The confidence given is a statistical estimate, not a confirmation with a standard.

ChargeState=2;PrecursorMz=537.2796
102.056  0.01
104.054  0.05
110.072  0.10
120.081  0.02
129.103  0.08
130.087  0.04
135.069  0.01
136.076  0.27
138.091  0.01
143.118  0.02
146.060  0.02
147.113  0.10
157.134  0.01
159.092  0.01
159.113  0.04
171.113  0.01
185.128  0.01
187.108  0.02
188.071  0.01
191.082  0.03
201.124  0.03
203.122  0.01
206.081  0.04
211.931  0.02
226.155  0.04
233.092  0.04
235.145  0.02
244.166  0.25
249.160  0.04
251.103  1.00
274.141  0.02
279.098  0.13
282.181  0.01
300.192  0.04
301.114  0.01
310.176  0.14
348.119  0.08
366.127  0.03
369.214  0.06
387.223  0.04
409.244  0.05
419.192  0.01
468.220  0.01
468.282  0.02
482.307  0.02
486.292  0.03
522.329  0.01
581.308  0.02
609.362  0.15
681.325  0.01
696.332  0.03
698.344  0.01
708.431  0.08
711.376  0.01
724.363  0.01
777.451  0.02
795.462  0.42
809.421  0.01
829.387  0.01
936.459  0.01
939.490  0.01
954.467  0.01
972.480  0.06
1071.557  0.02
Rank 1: DYSVSLVYK
Confidence: very high, 99%
Close rivals: nothing close
Modified residues: none | Matched intensity: 70% | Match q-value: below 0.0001 | Organism: Bacillus subtilis
Fragment ions:
- a2, 251.103
- y7, 795.462
- imm(Y), 136.076
- y5, 609.362
- y2, 310.176
- b2, 279.098
- y1, 147.113
- y1-H2O, 129.103
- y6, 708.431
- b3-H2O, 348.119
- y3, 409.244
- internal-VSL, 300.192
- internal-SV-CO, 159.113
- y1-NH3, 130.087
- internal-SVSL, 387.223
- internal-SL, 201.124
- b3, 366.127
- internal-SV, 187.108
- y7-H2O, 777.451
- internal-SVS, 274.141
- internal-VSL-H2O, 282.181
- y4, 522.329

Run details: The sample comes from Bacillus subtilis subsp. subtilis str. 168. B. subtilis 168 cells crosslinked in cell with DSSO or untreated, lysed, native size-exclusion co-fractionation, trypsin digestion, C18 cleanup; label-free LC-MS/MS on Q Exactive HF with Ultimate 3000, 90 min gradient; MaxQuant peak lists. Conditions of this sample: strain: 168. The proteins were cleaved with trypsin.